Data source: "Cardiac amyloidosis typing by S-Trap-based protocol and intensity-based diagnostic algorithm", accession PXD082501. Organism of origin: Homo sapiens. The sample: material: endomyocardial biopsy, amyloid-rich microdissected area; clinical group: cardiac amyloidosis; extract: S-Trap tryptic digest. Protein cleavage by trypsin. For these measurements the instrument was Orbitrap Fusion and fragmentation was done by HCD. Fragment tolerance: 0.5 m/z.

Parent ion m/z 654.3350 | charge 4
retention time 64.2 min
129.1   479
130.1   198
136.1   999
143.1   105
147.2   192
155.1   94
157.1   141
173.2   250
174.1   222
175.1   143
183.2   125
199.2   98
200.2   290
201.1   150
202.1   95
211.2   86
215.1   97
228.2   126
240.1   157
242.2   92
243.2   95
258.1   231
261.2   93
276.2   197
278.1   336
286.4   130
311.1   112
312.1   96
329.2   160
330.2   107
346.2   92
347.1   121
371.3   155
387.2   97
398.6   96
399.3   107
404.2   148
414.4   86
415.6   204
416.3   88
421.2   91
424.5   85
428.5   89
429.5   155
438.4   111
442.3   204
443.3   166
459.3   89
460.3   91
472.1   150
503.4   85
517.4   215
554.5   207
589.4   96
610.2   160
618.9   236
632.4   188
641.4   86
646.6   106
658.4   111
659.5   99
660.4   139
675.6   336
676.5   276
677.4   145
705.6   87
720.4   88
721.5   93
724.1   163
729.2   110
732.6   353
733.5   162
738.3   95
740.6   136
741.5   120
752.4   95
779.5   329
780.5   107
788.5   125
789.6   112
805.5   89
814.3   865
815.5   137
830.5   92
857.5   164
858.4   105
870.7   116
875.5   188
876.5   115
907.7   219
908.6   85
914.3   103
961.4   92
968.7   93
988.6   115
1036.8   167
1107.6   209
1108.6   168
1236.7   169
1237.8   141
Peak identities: [(147.2, "y1"), (276.2, "y2"), (404.2, "y3"), (517.4, "y4"), (632.4, "y5"), (779.5, "y6"), (907.7, "y7"), (1107.6, "y9"), (1236.7, "y10"), (618.9, "y10^2+"), (675.6, "y11^2+"), (732.6, "y12^2+"), (814.3, "y13^2+"), (870.7, "y14^2+"), (200.2, "b2"), (329.2, "b3"), (442.3, "b4"), (660.4, "b5"), (788.5, "b6"), (875.5, "b7"), (438.4, "b7^2+"), (988.6, "b8"), (129.1, "y1-H2O"), (387.2, "y3-NH3"), (183.2, "b2-NH3"), (857.5, "b7-H2O"), (136.1, "imm. Y"), (780.5, "y6 iso1"), (876.5, "b7 iso1"), (908.6, "y7 iso1"), (1108.6, "y9 iso1"), (1237.8, "y10 iso1")]
Best candidate: AKELW(diox)QSIYNLEAEKFDLQEK (confidence 0.90)
Molecular formula: C118H180N28O39; Monoisotopic mass: 2613.2962 Da; Precursor error: +5.6 ppm; Cleavages seen: 18 of 20; Order not shown by the fragments: A1-K2, A13-E14